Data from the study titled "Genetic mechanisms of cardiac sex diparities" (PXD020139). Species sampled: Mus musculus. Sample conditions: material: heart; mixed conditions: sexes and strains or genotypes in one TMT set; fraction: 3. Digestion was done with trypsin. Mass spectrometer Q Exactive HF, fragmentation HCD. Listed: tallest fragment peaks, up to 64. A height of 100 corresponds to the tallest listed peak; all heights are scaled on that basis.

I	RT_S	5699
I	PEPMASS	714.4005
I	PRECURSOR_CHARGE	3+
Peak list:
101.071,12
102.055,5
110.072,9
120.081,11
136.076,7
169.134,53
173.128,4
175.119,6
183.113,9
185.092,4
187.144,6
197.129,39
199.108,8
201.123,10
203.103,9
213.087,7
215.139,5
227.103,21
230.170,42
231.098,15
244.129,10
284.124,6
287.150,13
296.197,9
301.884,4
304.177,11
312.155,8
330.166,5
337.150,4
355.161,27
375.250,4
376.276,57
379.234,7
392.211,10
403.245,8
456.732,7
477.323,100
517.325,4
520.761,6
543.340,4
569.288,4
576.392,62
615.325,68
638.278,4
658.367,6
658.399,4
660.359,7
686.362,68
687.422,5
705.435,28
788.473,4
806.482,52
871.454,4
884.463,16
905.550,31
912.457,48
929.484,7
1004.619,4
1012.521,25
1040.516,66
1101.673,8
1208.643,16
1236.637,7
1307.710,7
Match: FRVPDAPEQPVVTEVTK[TMT6plex] - confident, 99%
Calculated monoisotopic mass: 2140.1731 Da
Mass error: +3.1 ppm
Intensity explained: 92%
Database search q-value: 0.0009
Neutral mass: 2140.180 Da
Stretches of unproven order: F1-R2, P4-D5
Identified fragments: 477.323 (y2), 615.325 (b5), 686.362 (b6), 1040.516 (b9), 576.392 (y3), 376.276 (y1), 169.134 (internal-VP-CO), 806.482 (y5), 912.457 (b8), 230.170 (intact tag), 197.129 (internal-VP), 905.550 (y6), 705.435 (y4), 355.161 (internal-PEQ), 1012.521 (a9), 227.103 (internal-PE), 884.463 (a8), 1208.643 (a11), 231.098 (internal-TE), 287.150 (b2-NH3), 101.071 (imm. Q), 120.081 (imm. F), 304.177 (b2), 201.123 (internal-VT), 392.211 (b7^2), 203.103 (internal-TE-CO), 183.113 (internal-VT-H2O), 296.197 (internal-PVV), 312.155 (internal-VPD), 199.108 (internal-PE-CO), 403.245 (b3), 1101.673 (y8), 213.087 (internal-PD), 1236.637 (b11), 456.732 (b8^2), 658.367 (a6), 284.124 (internal-PDA), 520.761 (b9^2), 687.422 (y4-H2O), 330.166 (internal-VTE), 102.055 (imm. E), 569.288 (b10^2), 788.473 (y5-H2O), 375.250 (a3), 337.150 (internal-PEQ-H2O), 1004.619 (y7), 185.092 (internal-PD-CO), 173.128 (internal-VT-CO), 638.278 (internal-PDAPEQ)